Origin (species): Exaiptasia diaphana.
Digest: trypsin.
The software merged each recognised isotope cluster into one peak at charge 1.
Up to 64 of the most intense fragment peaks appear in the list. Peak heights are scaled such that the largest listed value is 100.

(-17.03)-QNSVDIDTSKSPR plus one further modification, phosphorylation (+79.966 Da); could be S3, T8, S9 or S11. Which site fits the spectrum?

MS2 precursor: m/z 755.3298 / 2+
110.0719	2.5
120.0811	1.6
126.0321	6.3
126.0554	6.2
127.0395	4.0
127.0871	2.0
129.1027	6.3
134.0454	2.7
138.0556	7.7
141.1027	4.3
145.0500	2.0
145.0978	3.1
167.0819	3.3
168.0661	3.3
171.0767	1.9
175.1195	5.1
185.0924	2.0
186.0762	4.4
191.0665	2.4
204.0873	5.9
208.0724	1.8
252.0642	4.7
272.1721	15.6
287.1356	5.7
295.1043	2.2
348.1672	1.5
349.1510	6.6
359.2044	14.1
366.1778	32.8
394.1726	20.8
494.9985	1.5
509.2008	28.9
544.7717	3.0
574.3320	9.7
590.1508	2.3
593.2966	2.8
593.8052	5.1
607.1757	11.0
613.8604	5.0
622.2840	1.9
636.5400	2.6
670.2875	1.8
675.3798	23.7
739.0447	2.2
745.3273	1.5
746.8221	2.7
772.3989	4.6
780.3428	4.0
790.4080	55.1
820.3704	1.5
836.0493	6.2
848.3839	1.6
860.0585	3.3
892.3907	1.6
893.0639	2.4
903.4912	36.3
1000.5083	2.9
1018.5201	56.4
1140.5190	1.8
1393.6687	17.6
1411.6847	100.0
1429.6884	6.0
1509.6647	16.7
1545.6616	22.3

Position of the modification: S3. Written out: (-17.03)-QNS(+79.97)VDIDTSKSPR. Placement on S3 fits y7 at 790.4080, y8 at 903.4912 and y9 at 1018.5201; placement on T8 does not. With the modification on S3 there is a fit to y7 at 790.4080, y8 at 903.4912 and y9 at 1018.5201; with it on S9 there is not. y7 at 790.4080, y8 at 903.4912 and y9 at 1018.5201 can be explained by S3 but not by S11.

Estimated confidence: very high
Fragment annotation: {"175.1195": "y1", "272.1721": "y2", "359.2044": "y3", "574.3320": "y5", "675.3798": "y6", "790.4080": "y7", "903.4912": "y8", "1018.5201": "y9", "607.1757": "b5", "772.3989": "y7-H2O", "1000.5083": "y9-H2O", "593.8052": "y11-H3PO4 2+", "208.0724": "b2-H2O", "295.1043": "b3-H3PO4", "394.1726": "b4-H3PO4", "509.2008": "b5-H3PO4", "590.1508": "b5-NH3", "622.2840": "b6-H3PO4", "1140.5190": "b11-H3PO4", "746.8221": "precursor-NH3 2+", "1509.6647": "precursor", "167.0819": "internal SP-H2O", "185.0924": "internal SP"}